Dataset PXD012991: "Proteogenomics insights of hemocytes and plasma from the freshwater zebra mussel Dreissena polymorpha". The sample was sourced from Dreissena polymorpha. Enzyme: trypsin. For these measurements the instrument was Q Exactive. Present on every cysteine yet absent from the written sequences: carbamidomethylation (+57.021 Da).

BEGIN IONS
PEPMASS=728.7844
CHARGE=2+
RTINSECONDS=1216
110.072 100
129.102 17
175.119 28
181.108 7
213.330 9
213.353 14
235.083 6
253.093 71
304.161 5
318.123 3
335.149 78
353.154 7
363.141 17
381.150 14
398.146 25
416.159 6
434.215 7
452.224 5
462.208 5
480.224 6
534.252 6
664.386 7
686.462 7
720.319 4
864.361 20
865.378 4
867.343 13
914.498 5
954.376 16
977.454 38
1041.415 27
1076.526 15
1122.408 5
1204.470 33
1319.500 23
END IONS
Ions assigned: [(110.07, "immonium H"), (175.12, "y1"), (235.08, "b2-H2O"), (253.09, "b2"), (318.12, "y2-NH3"), (335.15, "y2"), (398.15, "b3-H2O"), (416.16, "b3"), (867.34, "y8"), (954.38, "y9"), (1041.42, "y10"), (1122.41, "b11"), (1204.47, "y11"), (1319.50, "y12")]
Proposed sequence: HDYSSGGMTADCR, probability 99%
Modifications: only the fixed ones; Molecular formula: C56H85N19O23S2; Share of listed intensity explained: 66%; Cleavages seen: 7 of 12; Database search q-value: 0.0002; Neutral mass: 1455.554 Da; Residues whose order the peaks leave open: G6-D11